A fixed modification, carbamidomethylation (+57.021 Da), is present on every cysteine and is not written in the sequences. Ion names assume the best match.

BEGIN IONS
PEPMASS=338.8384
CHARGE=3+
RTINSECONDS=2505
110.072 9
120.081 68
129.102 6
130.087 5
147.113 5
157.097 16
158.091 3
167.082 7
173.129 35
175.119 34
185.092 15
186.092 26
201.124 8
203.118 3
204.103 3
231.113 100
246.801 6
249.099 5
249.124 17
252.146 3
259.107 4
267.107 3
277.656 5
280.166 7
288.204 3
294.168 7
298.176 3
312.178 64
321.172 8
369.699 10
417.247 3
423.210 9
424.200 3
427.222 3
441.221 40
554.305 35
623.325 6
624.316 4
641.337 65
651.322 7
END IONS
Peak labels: 120.08 -> Imm-F | 641.34 -> y5 | 312.18 -> y2 | 441.22 -> y3 | 554.31 -> y4 | 173.13 -> internal SL-CO | 175.12 -> y1 | 249.12 -> a2 | 157.10 -> internal PS-CO | 185.09 -> internal PS | 369.70 -> y6++ | 110.07 -> Imm-H | 423.21 -> y3-H2O | 321.17 -> y5++ | 201.12 -> internal SL | 167.08 -> internal PS-H2O | 294.17 -> y2-H2O | 280.17 -> internal PSL-H2O | 623.33 -> y5-H2O | 246.80 -> y6+++ | 277.66 -> y4++ | 249.10 -> internal EH-H2O | 259.11 -> b2-H2O | 624.32 -> y5-NH3 | 158.09 -> y1-NH3 | 298.18 -> internal PSL | 427.22 -> internal PSLE | 267.11 -> internal EH
Ranking:
- Q[Deamidated]FPSLEHR (0.98)
Modifications: deamidation on Q1
Molecular formula: C45H67N13O14
Bonds covered: 6 of 7
Protein match: Coagulation factor XI (F11, P03951)

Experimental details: The analysed material came from Homo sapiens. Cleavage enzyme: trypsin. Fragmentation type: HCD.